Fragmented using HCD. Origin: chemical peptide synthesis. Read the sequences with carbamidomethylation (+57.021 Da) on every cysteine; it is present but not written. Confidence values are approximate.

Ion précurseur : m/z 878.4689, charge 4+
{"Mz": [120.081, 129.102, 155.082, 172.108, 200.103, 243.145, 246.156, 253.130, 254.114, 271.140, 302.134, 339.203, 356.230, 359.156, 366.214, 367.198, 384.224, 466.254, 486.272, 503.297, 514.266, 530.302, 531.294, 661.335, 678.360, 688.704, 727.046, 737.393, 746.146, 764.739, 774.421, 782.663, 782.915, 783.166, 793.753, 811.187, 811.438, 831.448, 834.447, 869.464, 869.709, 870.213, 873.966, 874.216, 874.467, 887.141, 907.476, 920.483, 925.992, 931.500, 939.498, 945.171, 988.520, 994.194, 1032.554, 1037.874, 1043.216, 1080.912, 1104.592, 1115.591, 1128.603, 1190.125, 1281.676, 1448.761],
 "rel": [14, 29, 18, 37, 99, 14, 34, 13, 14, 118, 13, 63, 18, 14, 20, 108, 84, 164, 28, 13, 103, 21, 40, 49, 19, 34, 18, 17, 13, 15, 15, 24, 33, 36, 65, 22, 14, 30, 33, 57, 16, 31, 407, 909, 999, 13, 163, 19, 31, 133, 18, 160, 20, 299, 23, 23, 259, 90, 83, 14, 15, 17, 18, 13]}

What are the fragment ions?
246.156  y2
737.393  y7
834.447  y8
931.500  y9
466.254  y9++
530.302  y10++
925.992  y19++
1032.554  y21++
688.704  y21+++
727.046  y22+++
764.739  y23+++
1190.125  y24++
793.753  y24+++
831.448  y25+++
869.464  y26+++
907.476  y27+++
945.171  y28+++
994.194  y29+++
1043.216  y30+++
1080.912  y31+++
1104.592  y32+++
200.103  b2
271.140  b3
384.224  b4
531.294  b5
678.360  b6
253.130  b3-H2O
254.114  b3-NH3
366.214  b4-H2O
367.198  b4-NH3
514.266  b5-NH3
661.335  b6-NH3
774.421  b7-NH3
1115.591  b10-NH3
1281.676  b25-H2O++
172.108  a2
243.145  a3
356.230  a4
503.297  a5
873.966  precursor-H2O++++
874.216  precursor-NH3++++
155.082  int(GP)
486.272  int(PPPPP)
120.081  imm. F
874.467  precursor-NH3++++ isotope

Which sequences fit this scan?
QAALFFLNNISLDGRPPSLGPGGEKPPPPPAEAR
Est. probability: 99%

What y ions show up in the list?
y2, y7, y8, y9, y10, y19, y21, y22, y23, y24, y25, y26, y27, y28, y29, y30, y31 and y32.

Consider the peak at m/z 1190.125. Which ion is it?
Identity of m/z 1190.125: y24++ - the last 24 residues (SLDGRPPSLGPGGEKPPPPPAEAR), charge 2+.

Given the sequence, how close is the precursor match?
Calculated m/z: 878.4678; error: +1.3 ppm.